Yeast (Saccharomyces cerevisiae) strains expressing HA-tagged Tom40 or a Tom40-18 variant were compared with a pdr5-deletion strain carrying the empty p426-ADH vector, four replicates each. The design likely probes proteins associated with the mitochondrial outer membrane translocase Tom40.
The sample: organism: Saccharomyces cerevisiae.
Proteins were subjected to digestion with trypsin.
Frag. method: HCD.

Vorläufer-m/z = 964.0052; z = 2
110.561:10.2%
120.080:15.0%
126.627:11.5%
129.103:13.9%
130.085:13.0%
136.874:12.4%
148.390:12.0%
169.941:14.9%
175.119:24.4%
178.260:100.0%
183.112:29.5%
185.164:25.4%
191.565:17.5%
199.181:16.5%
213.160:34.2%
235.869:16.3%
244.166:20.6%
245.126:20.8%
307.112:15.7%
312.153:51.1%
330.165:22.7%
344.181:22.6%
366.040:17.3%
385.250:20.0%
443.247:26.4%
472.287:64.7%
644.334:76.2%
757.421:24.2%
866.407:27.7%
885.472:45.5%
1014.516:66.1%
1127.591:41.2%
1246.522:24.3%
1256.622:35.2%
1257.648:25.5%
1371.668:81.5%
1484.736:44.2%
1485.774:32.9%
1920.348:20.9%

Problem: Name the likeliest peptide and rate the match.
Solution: VTELLDELEQLGDSPIR (prob. 0.99)

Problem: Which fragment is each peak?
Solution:
y1: 175.119
b2-H2O: 183.112
b3-H2O: 312.153
b3: 330.165
internal TEL: 344.181
y3: 385.250
b4: 443.247
y4: 472.287
y6: 644.334
y7: 757.421
y8: 885.472
y9: 1014.516
y10: 1127.591
y12: 1371.668
y13: 1484.736